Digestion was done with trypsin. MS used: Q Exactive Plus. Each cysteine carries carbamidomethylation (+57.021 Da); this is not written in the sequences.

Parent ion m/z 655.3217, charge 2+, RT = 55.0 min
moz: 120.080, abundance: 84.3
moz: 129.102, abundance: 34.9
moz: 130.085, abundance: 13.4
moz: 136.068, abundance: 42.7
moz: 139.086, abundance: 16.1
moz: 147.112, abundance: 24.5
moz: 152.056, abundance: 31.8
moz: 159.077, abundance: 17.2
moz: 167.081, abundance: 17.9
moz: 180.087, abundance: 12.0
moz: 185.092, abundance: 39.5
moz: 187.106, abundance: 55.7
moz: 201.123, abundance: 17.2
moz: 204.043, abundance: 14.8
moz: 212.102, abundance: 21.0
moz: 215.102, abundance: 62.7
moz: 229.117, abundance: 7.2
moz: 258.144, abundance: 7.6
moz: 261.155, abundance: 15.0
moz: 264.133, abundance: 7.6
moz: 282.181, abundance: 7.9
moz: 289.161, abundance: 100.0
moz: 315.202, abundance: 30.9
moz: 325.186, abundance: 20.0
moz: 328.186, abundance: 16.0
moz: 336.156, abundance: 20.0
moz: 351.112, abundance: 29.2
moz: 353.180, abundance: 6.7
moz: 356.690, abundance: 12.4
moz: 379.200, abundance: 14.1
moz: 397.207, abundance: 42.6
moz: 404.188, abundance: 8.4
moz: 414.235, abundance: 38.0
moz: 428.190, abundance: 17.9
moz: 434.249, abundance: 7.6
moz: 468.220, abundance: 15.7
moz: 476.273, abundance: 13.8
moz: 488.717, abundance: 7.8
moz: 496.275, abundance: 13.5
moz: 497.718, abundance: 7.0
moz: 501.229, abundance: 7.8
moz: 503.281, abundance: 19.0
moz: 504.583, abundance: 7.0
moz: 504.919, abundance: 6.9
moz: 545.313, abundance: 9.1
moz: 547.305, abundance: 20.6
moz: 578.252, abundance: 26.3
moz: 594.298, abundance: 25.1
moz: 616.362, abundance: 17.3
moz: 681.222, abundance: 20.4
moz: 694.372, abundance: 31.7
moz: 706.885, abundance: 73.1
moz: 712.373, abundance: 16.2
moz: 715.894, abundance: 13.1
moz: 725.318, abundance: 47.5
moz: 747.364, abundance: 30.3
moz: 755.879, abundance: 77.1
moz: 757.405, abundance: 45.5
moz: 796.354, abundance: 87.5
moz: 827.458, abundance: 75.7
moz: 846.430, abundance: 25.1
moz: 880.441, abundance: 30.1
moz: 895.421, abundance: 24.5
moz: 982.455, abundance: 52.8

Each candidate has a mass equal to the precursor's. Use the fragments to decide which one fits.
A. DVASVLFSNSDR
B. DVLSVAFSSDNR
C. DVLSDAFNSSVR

DVLSVAFSSDNR, option B.

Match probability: 99%
Annotation: 120.080: imm F; 187.106: a2; 215.102: b2; 258.144: int(SVA); 289.161: y2; 328.186: b3; 397.207: b4-H2O; 404.188: y3; 496.275: b5-H2O; 578.252: y5; 725.318: y6; 796.354: y7; 895.421: y8; 982.455: y9
Likely co-fragmented peptide: DATNVGDEGGFAPNILENK, charge 3, m/z 654.31; its peaks: 147.112: y1; 261.155: y2; 501.229: b5; 503.281: y4; 616.362: y5; 827.458: y7